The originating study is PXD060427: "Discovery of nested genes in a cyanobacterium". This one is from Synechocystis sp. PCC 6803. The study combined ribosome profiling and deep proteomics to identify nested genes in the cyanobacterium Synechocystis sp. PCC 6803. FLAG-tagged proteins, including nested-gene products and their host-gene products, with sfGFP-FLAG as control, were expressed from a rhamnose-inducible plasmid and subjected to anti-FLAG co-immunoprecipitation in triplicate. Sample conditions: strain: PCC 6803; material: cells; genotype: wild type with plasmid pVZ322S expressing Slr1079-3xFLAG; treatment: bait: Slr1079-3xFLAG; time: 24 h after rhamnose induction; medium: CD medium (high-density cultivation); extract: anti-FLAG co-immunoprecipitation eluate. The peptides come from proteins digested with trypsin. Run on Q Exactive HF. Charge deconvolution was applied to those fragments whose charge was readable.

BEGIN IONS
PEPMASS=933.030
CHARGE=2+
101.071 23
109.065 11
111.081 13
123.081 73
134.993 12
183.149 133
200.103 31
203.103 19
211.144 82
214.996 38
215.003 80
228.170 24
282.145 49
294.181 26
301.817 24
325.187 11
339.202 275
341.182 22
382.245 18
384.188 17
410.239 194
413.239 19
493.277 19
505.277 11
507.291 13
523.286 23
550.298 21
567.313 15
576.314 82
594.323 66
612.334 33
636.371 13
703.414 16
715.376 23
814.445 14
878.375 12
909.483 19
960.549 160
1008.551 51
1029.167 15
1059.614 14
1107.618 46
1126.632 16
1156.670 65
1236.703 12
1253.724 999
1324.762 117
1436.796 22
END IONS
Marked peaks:
* 101.07 = Q immonium
* 183.15 = internal-PI-CO
* 200.10 = internal-QA
* 203.10 = b2
* 211.14 = internal-PI
* 228.17 = y2-H2O
* 282.15 = b3-H2O
* 294.18 = internal-PPV
* 325.19 = internal-PVQ
* 339.20 = internal-PIQ
* 410.24 = internal-PIQA
* 413.24 = b4
* 507.29 = internal-PIQAP
* 523.29 = b5-H2O
* 594.32 = b6-H2O
* 612.33 = b6
* 636.37 = y5
* 715.38 = internal-PVQYQV
* 960.55 = y8
* 1059.61 = y9
* 1156.67 = y10
* 1236.70 = y11-NH3
* 1253.72 = y11
* 1324.76 = y12
Potential peptides:
  TTPIQAPPVPVQYQVVK, probability 99%
Molecular formula: C87H141N21O24
Explained intensity: 78%
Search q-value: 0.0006
Protein match: Slr0708 protein (slr0708, Q55972)
Protein positions: 99-115
Organism: Synechocystis sp.
Neutral mass: 1864.045 Da